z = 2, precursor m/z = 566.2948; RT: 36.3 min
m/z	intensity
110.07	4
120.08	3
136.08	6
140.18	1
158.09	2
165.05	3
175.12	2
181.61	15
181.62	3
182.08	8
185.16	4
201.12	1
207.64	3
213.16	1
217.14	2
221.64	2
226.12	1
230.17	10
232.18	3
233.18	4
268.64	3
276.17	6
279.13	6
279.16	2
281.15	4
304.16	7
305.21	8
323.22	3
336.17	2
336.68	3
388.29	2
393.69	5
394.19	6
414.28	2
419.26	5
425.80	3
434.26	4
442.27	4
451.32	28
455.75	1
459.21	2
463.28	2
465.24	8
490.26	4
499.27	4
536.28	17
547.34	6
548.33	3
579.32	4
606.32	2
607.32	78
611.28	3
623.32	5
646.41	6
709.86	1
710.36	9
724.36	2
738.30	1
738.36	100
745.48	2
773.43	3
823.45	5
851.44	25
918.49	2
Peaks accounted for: 136.08 Y immonium, 182.08 y1, 185.16 int. LV-CO, 213.16 int. LV, 281.15 y2, 305.21 intact tag, 465.24 b1, 536.28 b2, 579.32 a3, 607.32 b3, 710.36 a4, 738.36 b4, 823.45 a5, 851.44 b5
ID: [+304.2071]-C[+57.0215]AAMLVY [99%]
Modifications: a TMTpro tag on the N-terminus and carbamidomethylation on C1 | Elemental formula: C44[13C]7H83N9[15N]2O13S2 | Error: -3.4 ppm | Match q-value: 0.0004 | Protein match: Cleavage and polyadenylation specificity factor subunit 1 (CPSF1, Q10570) | Position in protein: 149-155 | Organism: Homo sapiens | Peptide ends: one end was not made by the enzyme

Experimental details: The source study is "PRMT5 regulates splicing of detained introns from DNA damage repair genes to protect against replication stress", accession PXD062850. In terms of species, the sample is from Homo sapiens. Sample conditions: material: Merkel cell carcinoma cells. Proteins were digested with trypsin. Instrument: Orbitrap Eclipse; fragmentation: HCD.